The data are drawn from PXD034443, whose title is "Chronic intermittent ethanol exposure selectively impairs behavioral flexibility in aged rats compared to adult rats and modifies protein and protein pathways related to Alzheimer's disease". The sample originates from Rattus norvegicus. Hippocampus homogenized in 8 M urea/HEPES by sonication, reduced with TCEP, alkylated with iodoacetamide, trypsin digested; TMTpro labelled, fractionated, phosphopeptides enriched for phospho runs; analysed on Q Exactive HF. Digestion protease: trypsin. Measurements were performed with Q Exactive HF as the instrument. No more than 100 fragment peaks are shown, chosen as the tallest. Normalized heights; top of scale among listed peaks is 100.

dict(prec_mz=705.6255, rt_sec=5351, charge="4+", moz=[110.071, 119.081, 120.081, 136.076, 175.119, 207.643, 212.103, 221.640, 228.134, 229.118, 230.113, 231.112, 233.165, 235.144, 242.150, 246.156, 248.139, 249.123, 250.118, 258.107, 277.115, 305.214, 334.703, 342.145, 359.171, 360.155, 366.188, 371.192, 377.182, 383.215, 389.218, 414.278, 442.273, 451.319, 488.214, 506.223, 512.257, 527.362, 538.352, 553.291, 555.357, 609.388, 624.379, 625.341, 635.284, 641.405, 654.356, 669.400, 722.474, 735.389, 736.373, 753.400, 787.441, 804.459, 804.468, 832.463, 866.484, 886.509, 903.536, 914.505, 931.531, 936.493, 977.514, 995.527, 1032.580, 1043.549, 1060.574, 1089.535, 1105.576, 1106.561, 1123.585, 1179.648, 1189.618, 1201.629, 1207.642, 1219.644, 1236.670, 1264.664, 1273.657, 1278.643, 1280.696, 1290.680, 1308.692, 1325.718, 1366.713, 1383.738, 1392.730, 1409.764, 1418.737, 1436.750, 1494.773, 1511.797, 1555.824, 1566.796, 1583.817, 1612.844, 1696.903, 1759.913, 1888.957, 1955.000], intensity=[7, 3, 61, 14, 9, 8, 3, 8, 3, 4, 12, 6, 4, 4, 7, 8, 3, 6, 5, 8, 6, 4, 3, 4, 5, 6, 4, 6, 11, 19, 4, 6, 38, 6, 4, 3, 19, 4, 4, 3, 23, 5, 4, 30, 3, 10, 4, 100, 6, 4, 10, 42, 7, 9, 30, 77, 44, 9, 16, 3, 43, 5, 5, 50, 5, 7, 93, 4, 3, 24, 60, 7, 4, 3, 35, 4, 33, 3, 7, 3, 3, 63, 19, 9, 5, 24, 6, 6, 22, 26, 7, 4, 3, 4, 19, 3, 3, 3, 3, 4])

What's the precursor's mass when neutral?
First m/z − 1.00728, then × 4: 2818.473 Da.

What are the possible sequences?
[+304.2071]-HLNYVEFTQFLQELQLEHAR - 0.99

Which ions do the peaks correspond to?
{"669.400": "b3", "1060.574": "b6", "832.463": "b4", "1290.680": "b8-18", "120.081": "F immonium", "1123.585": "y9", "995.527": "y8", "866.484": "y7", "931.531": "b5", "753.400": "y6", "442.273": "b1", "1207.642": "b7", "1236.670": "y10", "625.341": "y5", "804.468": "a4", "1436.750": "b9", "1383.738": "y11", "1106.561": "y9-17", "555.357": "b2", "1418.737": "b9-18", "383.215": "y3", "1583.817": "b10", "512.257": "y4", "1308.692": "b8", "903.536": "a5", "136.076": "Y immonium", "230.113": "internal TQ", "377.182": "internal NYV", "641.405": "a3", "736.373": "y6-17", "175.119": "y1", "258.107": "internal QE", "221.640": "b1(2+)", "246.156": "y2", "1179.648": "a7", "1043.549": "b6-17", "242.150": "internal LQ", "1494.773": "y12-17", "110.071": "H immonium", "231.112": "internal FT-18", "414.278": "a1", "371.192": "internal LQE", "249.123": "internal FT", "1032.580": "a6", "1366.713": "y11-17", "1511.797": "y12", "229.118": "internal VE", "527.362": "a2", "366.188": "y3-17", "1219.644": "y10-17", "1189.618": "y19(2+)", "305.214": "intact tag", "1566.796": "b10-17", "389.218": "internal QFL", "735.389": "y6-18", "1105.576": "y9-18", "1696.903": "b11", "212.103": "internal TQ-18", "553.291": "y9-18(2+)", "506.223": "internal NYVE", "1759.913": "y14", "1280.696": "a8", "1888.957": "y15", "228.134": "internal LN", "1555.824": "a10", "914.505": "b5-17", "1612.844": "y13"}